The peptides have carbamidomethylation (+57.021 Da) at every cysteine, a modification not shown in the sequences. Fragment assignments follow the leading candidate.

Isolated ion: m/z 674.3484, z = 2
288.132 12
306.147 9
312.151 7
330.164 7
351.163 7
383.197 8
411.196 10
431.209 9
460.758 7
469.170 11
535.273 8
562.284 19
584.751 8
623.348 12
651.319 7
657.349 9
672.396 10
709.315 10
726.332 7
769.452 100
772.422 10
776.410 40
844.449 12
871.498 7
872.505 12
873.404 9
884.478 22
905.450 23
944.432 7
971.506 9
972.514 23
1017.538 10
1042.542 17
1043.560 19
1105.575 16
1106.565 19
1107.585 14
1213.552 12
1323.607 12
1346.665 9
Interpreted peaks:
672.396,y6+
769.452,y7+
884.478,y8+
971.506,y9+
1042.542,y10+
306.147,b3+
288.132,b3-H2O+
411.196,PANQ internal
623.348,PANQIV internal
Best candidate: ASFASDPANQIVK
How sure: good
Modifications: none
Elemental formula: C59H94N16O20
Monoisotopic mass: 1346.6830 Da
Mass error: -0.6 ppm
Share of listed intensity explained: 35%
Protein's organism: Mus musculus
Measured neutral mass: 1346.682 Da

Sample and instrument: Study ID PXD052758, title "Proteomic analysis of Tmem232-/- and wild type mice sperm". The sample originates from Mus musculus. Recorded for this sample: material: sperm from caudal epididymis; time: 8 weeks old; multiplexed genotypes: Tmem232 knockout and wild type. Protease: trypsin. The spectra were recorded on timsTOF Pro. These are deconvoluted peaks, so an ion of higher charge, the precursor included, can appear at its 1+ m/z.